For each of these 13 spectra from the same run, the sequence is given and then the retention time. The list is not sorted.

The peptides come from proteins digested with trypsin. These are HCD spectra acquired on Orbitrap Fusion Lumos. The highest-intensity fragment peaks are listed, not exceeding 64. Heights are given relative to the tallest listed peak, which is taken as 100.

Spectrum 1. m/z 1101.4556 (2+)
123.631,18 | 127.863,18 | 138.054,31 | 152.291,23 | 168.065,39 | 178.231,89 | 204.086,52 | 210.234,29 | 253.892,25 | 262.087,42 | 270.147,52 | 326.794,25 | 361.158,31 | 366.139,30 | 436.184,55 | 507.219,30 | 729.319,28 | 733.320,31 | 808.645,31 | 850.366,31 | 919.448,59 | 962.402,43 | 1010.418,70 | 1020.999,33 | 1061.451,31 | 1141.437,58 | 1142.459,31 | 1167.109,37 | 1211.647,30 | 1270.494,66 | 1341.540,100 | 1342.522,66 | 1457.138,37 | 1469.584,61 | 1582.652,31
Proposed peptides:
1. TC(cam)VGSDLQAEMC(cam)NTQAC(cam)EK (0.99)
Peak identities: 1341.54: y11 | 1010.42: y8 | 1270.49: y10 | 1469.58: y12 | 1141.44: y9 | 436.18: y3 | 962.40: y17-NH3^2 | 262.09: b2 | 361.16: b3 | 1582.65: y13 | 850.37: y7 | 733.32: b7 | 1061.45: b10 | 507.22: y4
Elution time: 52.0 minutes

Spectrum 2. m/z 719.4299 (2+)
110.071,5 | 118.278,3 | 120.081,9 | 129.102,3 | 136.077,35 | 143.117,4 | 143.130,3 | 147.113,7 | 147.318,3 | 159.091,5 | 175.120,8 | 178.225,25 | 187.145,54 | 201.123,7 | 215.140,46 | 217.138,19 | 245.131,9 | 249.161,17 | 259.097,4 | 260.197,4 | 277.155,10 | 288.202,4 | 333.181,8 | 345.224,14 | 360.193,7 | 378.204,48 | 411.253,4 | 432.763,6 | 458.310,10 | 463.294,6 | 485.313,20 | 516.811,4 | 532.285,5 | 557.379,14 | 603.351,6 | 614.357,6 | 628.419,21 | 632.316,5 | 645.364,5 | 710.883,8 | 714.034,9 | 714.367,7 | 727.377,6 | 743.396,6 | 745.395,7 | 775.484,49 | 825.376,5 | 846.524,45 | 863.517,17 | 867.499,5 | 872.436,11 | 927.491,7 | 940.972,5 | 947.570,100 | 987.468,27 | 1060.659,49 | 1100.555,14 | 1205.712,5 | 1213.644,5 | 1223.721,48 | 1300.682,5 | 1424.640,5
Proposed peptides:
1. TLYLTAFAVIGIR (0.99)
Peak identities: 947.57: y9 | 187.15: a2 | 775.48: y7 | 1060.66: y10 | 1223.72: y11 | 378.20: b3 | 215.14: b2 | 846.52: y8 | 136.08: Y immonium | 628.42: y6 | 249.16: int LY-CO | 557.38: y5 | 345.22: y3 | 458.31: y4 | 277.16: int LY | 120.08: F immonium | 175.12: y1 | 360.19: b3-H2O | 603.35: y11-H2O^2 | 1205.71: y11-H2O | 645.36: b6-H2O | 288.20: y2
Probably co-isolated: MITSAAGIISLLDEEEPQLK, 3+, precursor 720.05. Ions: 147.11: y1 | 245.13: b2 | 260.20: y2 | 485.31: y4 | 614.36: y5 | 743.40: y6 | 745.40: b8 | 872.44: y7 | 987.47: y8 | 1100.56: y9
Elution time: 95.1 minutes

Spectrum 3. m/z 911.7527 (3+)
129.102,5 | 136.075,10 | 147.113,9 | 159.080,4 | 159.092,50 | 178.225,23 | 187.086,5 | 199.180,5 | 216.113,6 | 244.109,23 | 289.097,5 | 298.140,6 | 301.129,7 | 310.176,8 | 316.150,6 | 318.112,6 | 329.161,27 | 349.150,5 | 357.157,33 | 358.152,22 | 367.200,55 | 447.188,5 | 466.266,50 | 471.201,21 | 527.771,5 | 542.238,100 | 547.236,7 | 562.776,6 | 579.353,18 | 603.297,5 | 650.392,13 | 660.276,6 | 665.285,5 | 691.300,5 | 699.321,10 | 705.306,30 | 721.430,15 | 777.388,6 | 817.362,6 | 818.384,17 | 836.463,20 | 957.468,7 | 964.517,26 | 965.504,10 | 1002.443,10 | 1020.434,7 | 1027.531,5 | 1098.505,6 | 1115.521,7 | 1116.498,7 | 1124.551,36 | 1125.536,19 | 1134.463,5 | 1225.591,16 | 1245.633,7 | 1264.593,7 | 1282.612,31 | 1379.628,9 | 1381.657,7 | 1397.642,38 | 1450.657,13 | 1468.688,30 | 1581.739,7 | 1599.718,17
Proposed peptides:
1. AGWNAYIDNLM(ox)ADGTC(cam)QDAAIVGYK (0.95)
2. AGW(ox)NAYIDNLMADGTC(cam)QDAAIVGYK (0.05)
Localization is not certain.
Peak identities under the best match: 367.20: y3 | 466.27: y4 | 159.09: W immonium | 1397.64: y13 | 1124.55: y10 | 1282.61: y12 | 1468.69: y14 | 964.52: y9 | 244.11: int GW | 358.15: int GWN | 836.46: y8 | 579.35: y5 | 1225.59: y11 | 721.43: y7 | 650.39: y6 | 1450.66: y14-H2O | 136.08: Y immonium | 699.32: y13^2 | 147.11: y1 | 1379.63: y13-H2O | 310.18: y2 | 1264.59: y12-H2O | 301.13: int WN | 562.78: y10^2 | 216.11: int GW-CO | 349.15: int NAY | 129.10: y1-H2O | 289.10: int C(cam)Q
Elution time: 97.2 minutes

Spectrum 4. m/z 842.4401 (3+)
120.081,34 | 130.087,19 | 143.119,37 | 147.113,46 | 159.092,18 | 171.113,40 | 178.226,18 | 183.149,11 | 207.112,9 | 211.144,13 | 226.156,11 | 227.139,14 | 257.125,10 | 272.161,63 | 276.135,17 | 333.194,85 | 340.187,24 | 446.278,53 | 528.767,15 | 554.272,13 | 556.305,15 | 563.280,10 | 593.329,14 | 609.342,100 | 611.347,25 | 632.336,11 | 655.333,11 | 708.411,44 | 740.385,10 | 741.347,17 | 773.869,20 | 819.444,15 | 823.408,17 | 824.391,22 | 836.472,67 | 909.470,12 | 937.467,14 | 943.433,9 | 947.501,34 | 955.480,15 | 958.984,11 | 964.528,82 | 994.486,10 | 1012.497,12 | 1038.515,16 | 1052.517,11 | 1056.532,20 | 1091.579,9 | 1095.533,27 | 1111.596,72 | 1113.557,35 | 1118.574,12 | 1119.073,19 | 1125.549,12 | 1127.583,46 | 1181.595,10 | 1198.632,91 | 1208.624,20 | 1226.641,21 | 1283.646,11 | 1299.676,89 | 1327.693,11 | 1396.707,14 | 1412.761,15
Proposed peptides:
1. GLTPLEGTQDTLTSFQQVYLWK (0.99)
Peak identities: 609.34: y4 | 1198.63: y9 | 1299.68: y10 | 333.19: y2 | 964.53: y7 | 1111.60: y8 | 836.47: y6 | 272.16: b3 | 446.28: y3 | 1127.58: y19^2 | 147.11: y1 | 708.41: y5 | 171.11: b2 | 143.12: a2 | 1113.56: b11 | 120.08: F immonium | 947.50: y7-NH3 | 1095.53: b11-H2O | 611.35: b6 | 340.19: int PLE | 1226.64: b12 | 1208.62: b12-H2O | 1119.07: y19-NH3^2 | 130.09: y1-NH3 | 159.09: W immonium | 276.14: int FQ | 1412.76: y11 | 819.44: y6-NH3 | 556.31: y8^2 | 593.33: b6-H2O | 1396.71: b14-H2O | 211.14: int PL | 1012.50: b10 | 1118.57: y19-H2O^2 | 183.15: int PL-CO | 1327.69: b13 | 1181.60: y9-NH3 | 994.49: b10-H2O | 257.13: int QQ
Elution time: 92.5 minutes

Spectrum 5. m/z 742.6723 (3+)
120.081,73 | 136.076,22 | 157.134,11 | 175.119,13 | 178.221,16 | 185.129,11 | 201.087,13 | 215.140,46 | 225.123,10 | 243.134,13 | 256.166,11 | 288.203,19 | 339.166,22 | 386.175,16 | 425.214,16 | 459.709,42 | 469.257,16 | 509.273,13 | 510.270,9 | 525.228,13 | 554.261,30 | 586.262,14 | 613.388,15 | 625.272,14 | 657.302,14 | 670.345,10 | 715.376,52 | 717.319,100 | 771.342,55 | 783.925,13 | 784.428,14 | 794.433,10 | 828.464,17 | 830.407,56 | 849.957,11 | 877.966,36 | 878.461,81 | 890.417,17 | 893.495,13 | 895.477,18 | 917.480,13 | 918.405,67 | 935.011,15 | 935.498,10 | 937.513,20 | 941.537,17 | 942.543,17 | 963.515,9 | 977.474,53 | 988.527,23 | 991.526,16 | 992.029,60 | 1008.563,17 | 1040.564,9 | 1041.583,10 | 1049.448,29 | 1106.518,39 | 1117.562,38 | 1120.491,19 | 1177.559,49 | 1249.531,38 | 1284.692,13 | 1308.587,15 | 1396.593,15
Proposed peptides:
1. RDADQANFMAEFLYEYSR (0.99)
Peak identities: 717.32: y5 | 120.08: F immonium | 918.41: b8 | 830.41: y6 | 771.34: b7 | 977.47: y7 | 1177.56: y9 | 459.71: b8^2 | 1106.52: y8 | 1249.53: b11 | 554.26: y4 | 1049.45: b9 | 136.08: Y immonium | 1120.49: b10 | 890.42: a8 | 386.18: b7^2 | 425.21: y3 | 1308.59: y10 | 1396.59: b12 | 586.26: b5 | 625.27: b11^2 | 657.30: b6 | 201.09: int AE | 525.23: b9^2 | 175.12: y1
Elution time: 88.9 minutes

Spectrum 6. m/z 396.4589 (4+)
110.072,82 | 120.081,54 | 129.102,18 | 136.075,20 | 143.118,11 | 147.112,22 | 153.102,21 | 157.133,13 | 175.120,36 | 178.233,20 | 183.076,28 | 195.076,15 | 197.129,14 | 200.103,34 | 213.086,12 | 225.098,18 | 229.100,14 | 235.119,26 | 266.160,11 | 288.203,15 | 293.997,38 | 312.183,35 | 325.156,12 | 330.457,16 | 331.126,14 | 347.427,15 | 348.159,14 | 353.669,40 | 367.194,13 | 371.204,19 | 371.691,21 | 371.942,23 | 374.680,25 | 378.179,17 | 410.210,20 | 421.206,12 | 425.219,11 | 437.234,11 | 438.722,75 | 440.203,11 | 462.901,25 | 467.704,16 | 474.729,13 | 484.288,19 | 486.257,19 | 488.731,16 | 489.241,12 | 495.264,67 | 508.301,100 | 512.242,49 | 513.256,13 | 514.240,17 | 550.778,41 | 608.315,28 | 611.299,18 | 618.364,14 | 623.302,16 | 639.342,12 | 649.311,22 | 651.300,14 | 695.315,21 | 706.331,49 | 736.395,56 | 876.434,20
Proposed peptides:
1. VPHYNVHPMPVHR (0.99)
Peak identities: 508.30: y4 | 110.07: H immonium | 736.40: y6 | 175.12: y1 | 312.18: y2 | 462.90: y11^3 | 371.94: y12^4 M+1 | 371.69: y12^4 | 136.08: Y immonium | 611.30: b5 | 514.24: int HYNV | 347.43: y11^4 | 197.13: b2 | 639.34: y5 | 437.23: y7^2
Elution time: 35.3 minutes

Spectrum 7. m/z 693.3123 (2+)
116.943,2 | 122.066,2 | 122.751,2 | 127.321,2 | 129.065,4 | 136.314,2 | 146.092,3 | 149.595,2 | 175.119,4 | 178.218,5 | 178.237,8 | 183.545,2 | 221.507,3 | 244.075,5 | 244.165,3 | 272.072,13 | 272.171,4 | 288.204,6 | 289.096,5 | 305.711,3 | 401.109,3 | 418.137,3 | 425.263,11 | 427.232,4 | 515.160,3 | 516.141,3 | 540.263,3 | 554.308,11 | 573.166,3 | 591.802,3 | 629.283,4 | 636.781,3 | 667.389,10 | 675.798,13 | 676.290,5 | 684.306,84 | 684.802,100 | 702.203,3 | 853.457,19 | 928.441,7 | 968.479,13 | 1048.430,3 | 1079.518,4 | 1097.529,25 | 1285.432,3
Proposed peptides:
1. QC(cam)EDGELEHLR (0.99)
Peak identities: 684.80: prec-NH3^2 | 684.31: prec-H2O^2 | 1097.53: y9 | 853.46: y7 | 272.07: b2-NH3 | 968.48: y8 | 554.31: y4 | 425.26: y3 | 667.39: y5 | 288.20: y2 | 289.10: b2 | 175.12: y1 | 1079.52: y9-H2O | 427.23: y7^2 | 629.28: y10^2 | 515.16: b4-H2O | 702.20: b6-NH3 | 540.26: y9-H2O^2 | 418.14: b3 | 573.17: b5-NH3 | 401.11: b3-NH3 | 516.14: b4-NH3
Elution time: 37.8 minutes

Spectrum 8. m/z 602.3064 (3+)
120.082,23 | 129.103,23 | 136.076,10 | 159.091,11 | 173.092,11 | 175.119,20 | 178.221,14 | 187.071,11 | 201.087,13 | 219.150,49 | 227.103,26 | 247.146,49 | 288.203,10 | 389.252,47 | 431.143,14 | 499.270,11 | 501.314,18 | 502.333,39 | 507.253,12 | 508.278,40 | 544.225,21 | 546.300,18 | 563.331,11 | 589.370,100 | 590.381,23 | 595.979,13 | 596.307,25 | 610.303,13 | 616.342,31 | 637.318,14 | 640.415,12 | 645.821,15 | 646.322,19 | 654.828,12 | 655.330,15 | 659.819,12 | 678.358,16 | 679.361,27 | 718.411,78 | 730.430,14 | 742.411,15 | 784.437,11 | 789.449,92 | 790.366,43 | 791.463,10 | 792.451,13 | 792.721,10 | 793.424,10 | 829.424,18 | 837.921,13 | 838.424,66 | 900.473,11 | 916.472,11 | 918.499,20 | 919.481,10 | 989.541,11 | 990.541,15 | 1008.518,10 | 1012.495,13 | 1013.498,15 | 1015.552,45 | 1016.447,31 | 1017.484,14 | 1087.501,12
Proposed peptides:
1. VFIGEEDPEAESLTLR (0.99)
Peak identities: 589.37: y5 | 789.45: y7 | 718.41: y6 | 247.15: b2 | 219.15: a2 | 389.25: y3 | 1015.55: y9 | 790.37: b7 | 508.28: y9^2 | 502.33: y4 | 1016.45: b9 | 227.10: int PE | 596.31: prec-H2O^3 | 120.08: F immonium | 918.50: y8 | 175.12: y1 | 546.30: b5 | 431.14: int GEED | 201.09: int EA | 1087.50: b10 | 187.07: int GE | 499.27: y9-H2O^2 | 900.47: y8-H2O | 173.09: int EA-CO | 288.20: y2
Elution time: 72.1 minutes

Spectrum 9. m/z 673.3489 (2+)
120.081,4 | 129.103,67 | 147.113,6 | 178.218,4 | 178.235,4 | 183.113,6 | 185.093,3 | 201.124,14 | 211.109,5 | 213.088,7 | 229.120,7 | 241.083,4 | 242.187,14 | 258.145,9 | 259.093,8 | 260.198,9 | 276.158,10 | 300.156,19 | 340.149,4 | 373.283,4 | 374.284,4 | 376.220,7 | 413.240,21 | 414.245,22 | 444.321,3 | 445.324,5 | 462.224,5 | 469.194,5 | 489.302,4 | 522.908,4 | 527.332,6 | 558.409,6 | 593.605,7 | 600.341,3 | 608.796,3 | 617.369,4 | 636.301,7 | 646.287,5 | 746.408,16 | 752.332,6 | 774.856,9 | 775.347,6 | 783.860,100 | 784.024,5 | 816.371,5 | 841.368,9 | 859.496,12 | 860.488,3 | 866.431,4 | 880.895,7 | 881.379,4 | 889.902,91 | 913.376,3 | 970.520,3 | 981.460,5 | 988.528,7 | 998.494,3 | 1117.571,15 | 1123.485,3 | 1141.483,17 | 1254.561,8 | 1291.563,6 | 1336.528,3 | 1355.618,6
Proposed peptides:
1. EVEELEQLTQK (0.99)
Peak identities: 129.10: y1-H2O | 746.41: y6 | 1117.57: y9 | 201.12: a2 | 859.50: y7 | 258.15: y2-NH3 | 988.53: y8 | 229.12: b2 | 376.22: y3 | 147.11: y1 | 211.11: b2-H2O | 469.19: b4-H2O | 617.37: y5 | 489.30: y4 | 340.15: b3-H2O | 970.52: y8-H2O | 600.34: y5-NH3
Elution time: 54.8 minutes

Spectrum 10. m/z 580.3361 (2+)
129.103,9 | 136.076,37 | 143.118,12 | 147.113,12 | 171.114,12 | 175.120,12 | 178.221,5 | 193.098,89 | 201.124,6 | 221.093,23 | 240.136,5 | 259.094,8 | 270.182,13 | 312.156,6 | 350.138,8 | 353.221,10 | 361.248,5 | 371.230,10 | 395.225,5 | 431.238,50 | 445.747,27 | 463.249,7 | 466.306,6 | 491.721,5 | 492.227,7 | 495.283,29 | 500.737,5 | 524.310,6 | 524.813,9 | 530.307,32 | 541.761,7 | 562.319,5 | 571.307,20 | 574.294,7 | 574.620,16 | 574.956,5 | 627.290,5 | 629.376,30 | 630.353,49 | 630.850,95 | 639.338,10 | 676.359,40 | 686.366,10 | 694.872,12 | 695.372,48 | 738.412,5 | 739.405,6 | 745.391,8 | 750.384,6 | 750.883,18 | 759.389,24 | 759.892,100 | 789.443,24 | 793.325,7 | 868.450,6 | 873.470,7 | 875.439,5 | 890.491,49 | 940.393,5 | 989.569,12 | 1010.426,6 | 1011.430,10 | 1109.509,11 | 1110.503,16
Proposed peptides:
1. GLVTINVC(cam)RK (0.99)
Peak identities: 890.49: y7 | 676.36: y5 | 495.28: y8^2 | 445.75: y7^2 | 789.44: y6 | 270.18: b3 | 143.12: a2 | 989.57: y8 | 171.11: b2 | 147.11: y1 | 371.23: b4 | 353.22: b4-H2O | 129.10: y1-H2O | 463.25: y3 | 873.47: y7-NH3 | 466.31: b5-H2O | 562.32: y4 | 395.23: y6^2
Elution time: 47.1 minutes

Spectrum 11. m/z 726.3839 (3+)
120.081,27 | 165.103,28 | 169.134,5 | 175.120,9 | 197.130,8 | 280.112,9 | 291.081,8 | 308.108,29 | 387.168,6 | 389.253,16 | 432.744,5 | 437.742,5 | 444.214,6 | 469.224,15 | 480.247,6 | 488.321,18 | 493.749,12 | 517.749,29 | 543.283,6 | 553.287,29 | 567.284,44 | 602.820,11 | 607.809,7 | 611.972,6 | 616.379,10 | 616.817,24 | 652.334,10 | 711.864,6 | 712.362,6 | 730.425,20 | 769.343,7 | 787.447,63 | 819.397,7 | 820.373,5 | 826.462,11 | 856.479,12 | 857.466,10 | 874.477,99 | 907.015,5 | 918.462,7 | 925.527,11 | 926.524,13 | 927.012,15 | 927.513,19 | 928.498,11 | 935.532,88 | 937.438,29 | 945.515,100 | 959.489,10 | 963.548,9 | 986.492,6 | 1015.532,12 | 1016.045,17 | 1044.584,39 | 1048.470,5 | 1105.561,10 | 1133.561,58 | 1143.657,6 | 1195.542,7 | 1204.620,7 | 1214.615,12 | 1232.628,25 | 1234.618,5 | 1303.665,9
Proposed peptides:
1. FC(cam)GTFRPAPVVASGNQVTLR (0.99)
Peak identities: 945.52: y9 | 874.48: y8 | 787.45: y7 | 1133.56: b10 | 567.28: b10^2 | 1044.58: y10 | 937.44: b8 | 517.75: b9^2 | 308.11: b2 | 120.08: F immonium | 1232.63: b11 | 616.82: b11^2 | 730.43: y6 | 927.51: y18-NH3^2 M+1 | 488.32: y4 | 389.25: y3 | 469.22: b8^2 | 927.01: y18-NH3^2 | 926.52: y18-H2O^2 | 1214.62: b11-H2O | 1015.53: y19^2 | 856.48: y16^2 | 652.33: b12^2 | 616.38: y5 | 1105.56: a10 | 175.12: y1 | 1303.67: b12 | 280.11: a2 | 197.13: int PV | 769.34: b6 | 607.81: b11-H2O^2 | 1143.66: y11 | 907.02: y17^2 | 437.74: y8^2 | 169.13: int PV-CO
Elution time: 62.3 minutes

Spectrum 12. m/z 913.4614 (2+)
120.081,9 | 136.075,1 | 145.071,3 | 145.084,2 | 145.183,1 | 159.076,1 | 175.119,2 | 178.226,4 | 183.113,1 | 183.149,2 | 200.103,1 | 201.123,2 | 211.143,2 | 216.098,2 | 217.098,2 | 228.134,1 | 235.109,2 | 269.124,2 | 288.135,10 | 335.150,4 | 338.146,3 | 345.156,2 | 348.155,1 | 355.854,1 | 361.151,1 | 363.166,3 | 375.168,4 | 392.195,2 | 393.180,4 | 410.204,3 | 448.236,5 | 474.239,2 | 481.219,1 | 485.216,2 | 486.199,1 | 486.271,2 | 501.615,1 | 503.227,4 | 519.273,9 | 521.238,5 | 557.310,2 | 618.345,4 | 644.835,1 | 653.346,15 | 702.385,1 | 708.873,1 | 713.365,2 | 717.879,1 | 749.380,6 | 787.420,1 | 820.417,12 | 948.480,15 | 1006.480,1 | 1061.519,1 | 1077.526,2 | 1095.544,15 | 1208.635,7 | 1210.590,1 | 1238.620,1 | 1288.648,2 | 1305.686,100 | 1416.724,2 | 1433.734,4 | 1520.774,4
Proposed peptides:
1. ASFSQPLFQAMVAIC(cam)R (0.99)
Peak identities: 1305.69: y11 | 653.35: y11^2 | 948.48: y8 | 1095.54: y9 | 820.42: y7 | 288.14: b3-H2O | 519.27: y4 | 120.08: F immonium | 1208.64: y10 | 749.38: y6 | 448.24: y3 | 521.24: b5 | 393.18: b4 | 618.35: y5 | 503.23: b5-H2O | 1433.73: y12 | 335.15: y2 | 375.17: b4-H2O | 1520.77: y13 | 363.17: int FSQ | 486.27: int QPLF | 345.16: int FSQ-H2O | 235.11: int SF | 1288.65: y11-NH3 | 216.10: int SQ | 1077.53: b10 | 211.14: int PL | 1416.72: y12-NH3 | 713.37: b7-H2O | 183.15: int PL-CO | 217.10: int SF-H2O | 175.12: y1 | 557.31: int PLFQA | 159.08: b2 | 1006.48: b9 | 708.87: y12-NH3^2 | 200.10: int QA | 644.84: y11-NH3^2
Elution time: 90.6 minutes

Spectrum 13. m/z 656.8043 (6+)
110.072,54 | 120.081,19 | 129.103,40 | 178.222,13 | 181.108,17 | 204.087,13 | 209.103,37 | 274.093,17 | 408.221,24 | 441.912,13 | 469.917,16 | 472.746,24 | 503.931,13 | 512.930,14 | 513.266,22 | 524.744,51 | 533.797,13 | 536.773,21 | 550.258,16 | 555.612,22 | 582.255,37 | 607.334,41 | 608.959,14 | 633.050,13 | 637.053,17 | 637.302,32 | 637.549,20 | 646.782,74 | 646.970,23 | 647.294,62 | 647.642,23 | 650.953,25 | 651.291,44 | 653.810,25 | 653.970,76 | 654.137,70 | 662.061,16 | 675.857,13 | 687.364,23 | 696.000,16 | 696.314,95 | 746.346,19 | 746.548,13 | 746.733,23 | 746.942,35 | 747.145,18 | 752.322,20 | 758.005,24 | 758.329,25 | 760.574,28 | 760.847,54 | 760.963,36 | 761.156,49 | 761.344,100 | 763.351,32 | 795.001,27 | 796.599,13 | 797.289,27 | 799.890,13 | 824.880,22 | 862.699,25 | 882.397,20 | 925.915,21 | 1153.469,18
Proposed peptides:
1. HAYLIRPSQFHGEQC(cam)NFSDKEVEDC(cam)VSNRPC(cam)R (0.99)
Peak identities: 696.31: y11^2 | 653.97: prec-NH3^6 | 646.78: y10^2 | 654.14: prec-NH3^6 M+1 | 110.07: H immonium | 760.85: y12^2 | 524.74: y8^2 | 607.33: b10^2 | 209.10: b2 | 582.26: y9^2 | 763.35: b19^3 | 862.70: y21^3 | 653.81: prec-H2O^6 | 646.97: b16^3 | 555.61: b14^3 | 824.88: y13^2 | 513.27: b13^3 M+1 | 925.92: y15^2 | 882.40: y14^2 | 752.32: y12-NH3^2 | 120.08: F immonium | 181.11: a2 | 696.00: b17^3 | 550.26: y13^3 | 469.92: b12^3 | 608.96: b15^3 | 512.93: b13^3 | 533.80: b9^2 | 675.86: b11^2
Elution time: 53.2 minutes